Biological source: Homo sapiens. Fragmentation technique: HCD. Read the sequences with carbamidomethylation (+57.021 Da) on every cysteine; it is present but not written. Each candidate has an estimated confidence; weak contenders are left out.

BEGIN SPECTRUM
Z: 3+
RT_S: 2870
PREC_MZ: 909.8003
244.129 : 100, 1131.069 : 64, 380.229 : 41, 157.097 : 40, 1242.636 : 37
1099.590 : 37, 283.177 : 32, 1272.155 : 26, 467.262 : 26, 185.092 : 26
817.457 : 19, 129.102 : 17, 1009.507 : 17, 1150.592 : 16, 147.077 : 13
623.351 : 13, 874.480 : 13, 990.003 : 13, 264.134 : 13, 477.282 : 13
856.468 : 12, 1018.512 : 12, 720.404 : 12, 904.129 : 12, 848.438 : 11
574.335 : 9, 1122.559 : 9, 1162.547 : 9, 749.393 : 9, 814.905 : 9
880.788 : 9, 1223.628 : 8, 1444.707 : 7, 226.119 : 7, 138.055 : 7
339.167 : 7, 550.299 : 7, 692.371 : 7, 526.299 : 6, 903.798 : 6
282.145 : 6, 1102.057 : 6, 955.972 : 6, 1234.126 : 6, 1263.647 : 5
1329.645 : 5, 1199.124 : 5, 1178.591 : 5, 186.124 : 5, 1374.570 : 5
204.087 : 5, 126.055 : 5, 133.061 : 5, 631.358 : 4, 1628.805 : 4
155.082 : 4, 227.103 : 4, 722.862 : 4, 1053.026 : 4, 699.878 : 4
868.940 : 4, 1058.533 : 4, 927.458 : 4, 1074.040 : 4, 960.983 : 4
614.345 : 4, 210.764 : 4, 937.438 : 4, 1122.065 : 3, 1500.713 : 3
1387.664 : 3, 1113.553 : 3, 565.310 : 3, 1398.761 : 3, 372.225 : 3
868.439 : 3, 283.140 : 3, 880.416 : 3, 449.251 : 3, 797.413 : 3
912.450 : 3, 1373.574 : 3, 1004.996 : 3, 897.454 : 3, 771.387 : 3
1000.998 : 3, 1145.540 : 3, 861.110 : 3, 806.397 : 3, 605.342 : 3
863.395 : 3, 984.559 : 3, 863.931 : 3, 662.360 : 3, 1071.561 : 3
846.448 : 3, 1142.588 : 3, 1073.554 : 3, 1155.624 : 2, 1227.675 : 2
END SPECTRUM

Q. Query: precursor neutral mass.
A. Evaluating 3 × (m/z − 1.00728) gives 2726.379 Da.

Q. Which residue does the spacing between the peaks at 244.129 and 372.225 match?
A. Gap: 128.096 | Match: lysine (K) | Residue mass: 128.095

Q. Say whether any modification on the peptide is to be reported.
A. Yes, modified as follows: deamidation on Q12.

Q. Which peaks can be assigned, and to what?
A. 147.077 = y1, 244.129 = y2, 372.225 = y3, 526.299 = y5, 623.351 = y6, 720.404 = y7, 817.457 = y8, 874.480 = y9, 1099.590 = y11, 550.299 = y11^2+, 1227.675 = y12, 614.345 = y12^2+, 1398.761 = y14, 699.878 = y14^2+, 990.003 = y19^2+, 1018.512 = y20^2+, 1131.069 = y22^2+, 1223.628 = y24^2+, 1272.155 = y25^2+, 848.438 = y25^3+, 880.788 = y26^3+, 185.092 = b2, 282.145 = b3, 339.167 = b4, 467.262 = b5, 692.371 = b7, 749.393 = b8, 846.448 = b9, 1071.561 = b11, 1329.645 = b13, 1500.713 = b15, 1628.805 = b16, 814.905 = b16^2+, 927.458 = b18^2+, 955.972 = b19^2+, 1053.026 = b21^2+, 1178.591 = b24^2+, 1242.636 = b25^2+, 226.119 = y2-18, 227.103 = y2-17, 1009.507 = y20-18^2+, 1074.040 = y21-17^2+, 1122.065 = y22-18^2+, 1122.559 = y22-17^2+, 1263.647 = y25-17^2+, 264.134 = b3-18, 449.251 = b5-18, 806.397 = b16-17^2+, 1234.126 = b25-17^2+, 157.097 = a2, 903.798 = precursor-18^3+, 904.129 = precursor-17^3+, 155.082 = PG internal, 186.124 = GK internal, 283.140 = PQG internal, 283.177 = PGK internal, 380.229 = PPGK internal, 477.282 = PPGKP internal, 565.310 = PGKPQG internal, 574.335 = PPPPGK internal, 605.342 = PPGKPQ internal

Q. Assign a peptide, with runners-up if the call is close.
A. SPPGKPQGPPQQ[Deamidated]EGNKPQGPPPPGKPQ
Est. probability: 90%
Also possible: SPPGKPQGPPQ[Deamidated]QEGNKPQGPPPPGKPQ (confidence 10%)
The doubt is over which residue is modified.